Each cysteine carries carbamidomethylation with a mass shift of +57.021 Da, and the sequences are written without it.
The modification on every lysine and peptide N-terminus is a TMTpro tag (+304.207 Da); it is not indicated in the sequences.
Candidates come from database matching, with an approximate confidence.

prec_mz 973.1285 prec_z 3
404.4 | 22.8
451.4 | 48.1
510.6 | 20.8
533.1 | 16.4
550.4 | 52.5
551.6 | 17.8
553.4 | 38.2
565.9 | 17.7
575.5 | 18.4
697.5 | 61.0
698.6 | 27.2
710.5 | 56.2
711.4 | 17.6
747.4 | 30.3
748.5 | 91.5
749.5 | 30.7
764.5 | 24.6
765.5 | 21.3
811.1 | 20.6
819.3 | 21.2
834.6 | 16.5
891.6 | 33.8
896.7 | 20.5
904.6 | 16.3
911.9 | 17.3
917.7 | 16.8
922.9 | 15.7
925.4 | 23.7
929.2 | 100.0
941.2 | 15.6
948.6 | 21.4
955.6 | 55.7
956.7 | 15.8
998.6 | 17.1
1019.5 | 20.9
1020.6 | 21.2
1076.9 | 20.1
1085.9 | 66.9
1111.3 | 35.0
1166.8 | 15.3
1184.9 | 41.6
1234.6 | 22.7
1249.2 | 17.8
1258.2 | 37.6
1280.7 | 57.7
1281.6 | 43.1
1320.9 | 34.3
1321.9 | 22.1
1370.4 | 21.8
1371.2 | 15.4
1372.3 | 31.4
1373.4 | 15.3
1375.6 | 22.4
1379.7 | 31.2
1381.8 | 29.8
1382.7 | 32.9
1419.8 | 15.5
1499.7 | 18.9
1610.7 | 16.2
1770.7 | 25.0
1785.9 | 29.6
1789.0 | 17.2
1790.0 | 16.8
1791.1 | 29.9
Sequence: VGTGEPCCDW(+31.99)VGDEGAGHFVK, probability 90%
Precursor mass error: -1.1 ppm; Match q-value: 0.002; From protein: 6-phosphogluconate dehydrogenase, decarboxylating (PGD, P52209); Protein positions: 164-184; Species: Homo sapiens; Observed mass: 2916.364 Da; Residues the ladder does not order: G2-E5, P6-D9, G12-E14, G15-A16
Peaks accounted for:
404.4 | 22.8 b1+
451.4 | 48.1 y1+
510.6 | 20.8 y7++
533.1 | 16.4 ?
550.4 | 52.5 y2+
551.6 | 17.8 y2+ isotope
553.4 | 38.2 ?
565.9 | 17.7 ?
575.5 | 18.4 ?
697.5 | 61.0 y3+
698.6 | 27.2 y3+ isotope
710.5 | 56.2 y11++
711.4 | 17.6 ?
747.4 | 30.3 ?
748.5 | 91.5 b5+
749.5 | 30.7 b5+ isotope
764.5 | 24.6 ?
765.5 | 21.3 ?
811.1 | 20.6 ?
819.3 | 21.2 ?
834.6 | 16.5 y4+
891.6 | 33.8 y5+
896.7 | 20.5 ?
904.6 | 16.3 ?
911.9 | 17.3 ?
917.7 | 16.8 ?
922.9 | 15.7 ?
925.4 | 23.7 ?
929.2 | 100.0 ?
941.2 | 15.6 b14-H2O++
948.6 | 21.4 ?
955.6 | 55.7 ?
956.7 | 15.8 ?
998.6 | 17.1 ?
1019.5 | 20.9 y7+
1020.6 | 21.2 ?
1076.9 | 20.1 ?
1085.9 | 66.9 y16++
1111.3 | 35.0 b18++
1166.8 | 15.3 ?
1184.9 | 41.6 b19++
1234.6 | 22.7 ?
1249.2 | 17.8 ?
1258.2 | 37.6 ?
1280.7 | 57.7 b9+
1281.6 | 43.1 b9+ isotope
1320.9 | 34.3 y10+
1321.9 | 22.1 y10+ isotope
1370.4 | 21.8 ?
1371.2 | 15.4 ?
1372.3 | 31.4 ?
1373.4 | 15.3 ?
1375.6 | 22.4 ?
1379.7 | 31.2 ?
1381.8 | 29.8 ?
1382.7 | 32.9 ?
1419.8 | 15.5 y11+
1499.7 | 18.9 ?
1610.7 | 16.2 ?
1770.7 | 25.0 ?
1785.9 | 29.6 ?
1789.0 | 17.2 ?
1790.0 | 16.8 ?
1791.1 | 29.9 ?

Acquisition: Species: Homo sapiens. Recorded for this sample: strain: HEK293T; material: cell lysate, soluble fraction after heating; treatment: thermal gradient 42-62 °C (PISA); fraction: 2. enzyme=trypsin. The measurements used Orbitrap Eclipse as the mass spectrometer and CID for fragmentation. Expect fragment mass errors of up to 0.5 m/z.